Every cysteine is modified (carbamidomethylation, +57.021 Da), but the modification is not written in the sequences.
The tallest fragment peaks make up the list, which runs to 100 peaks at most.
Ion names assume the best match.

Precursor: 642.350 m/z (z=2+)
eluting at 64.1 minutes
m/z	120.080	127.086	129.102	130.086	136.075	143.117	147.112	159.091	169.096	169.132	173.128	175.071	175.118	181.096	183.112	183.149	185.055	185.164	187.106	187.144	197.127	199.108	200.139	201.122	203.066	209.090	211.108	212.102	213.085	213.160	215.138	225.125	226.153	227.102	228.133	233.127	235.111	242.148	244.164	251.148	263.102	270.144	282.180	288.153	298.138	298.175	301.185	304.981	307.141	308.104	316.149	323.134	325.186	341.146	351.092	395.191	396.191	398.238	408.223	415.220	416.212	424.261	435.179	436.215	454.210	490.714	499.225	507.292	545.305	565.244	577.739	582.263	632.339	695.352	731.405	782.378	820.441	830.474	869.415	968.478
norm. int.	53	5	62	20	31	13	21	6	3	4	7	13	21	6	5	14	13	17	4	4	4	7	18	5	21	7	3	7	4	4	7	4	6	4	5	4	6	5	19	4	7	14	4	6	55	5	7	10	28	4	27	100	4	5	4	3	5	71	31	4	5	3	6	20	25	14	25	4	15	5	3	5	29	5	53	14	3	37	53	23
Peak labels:
* 147.112 = y1 +K
* 244.164 = y2 +P
* 301.185 = y3 +G
* 398.238 = y4 +P
* 545.305 = y5 +F
* 632.339 = y6 +S
* 731.405 = y7 +V
* 830.474 = y8 +V
* 227.102 = b2 +EP
* 341.146 = b3 +N
* 129.102 = y1-H2O
* 130.086 = y1-NH3
* 226.153 = y2-H2O
* 209.090 = b2-H2O
* 323.134 = b3-H2O
* 436.215 = b4-H2O
* 199.108 = a2
* 325.186 = internal PNL
* 120.080 = immonium F
Matches:
  EPNLVVSFPGPK [99%]
Modified residues: none
Molecular formula: C60H94N14O17
Explained intensity: 45%
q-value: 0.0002
Observed mass: 1282.685 Da
Probable second peptide in the scan: DSLVSSLQFCK, 2+, precursor 642.31. Ions: b2 203.066, y2 307.141, b3 316.149, b4 415.220, y3 454.210, y5 695.352, y6 782.378, y7 869.415, y8 968.478

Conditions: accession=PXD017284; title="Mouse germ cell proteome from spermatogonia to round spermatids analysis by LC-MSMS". Organism of origin: Mus musculus. Recorded for this sample: material: male germ cells; fraction: fraction 3. Cleaved with trypsin. Measured on Q Exactive HF (HCD).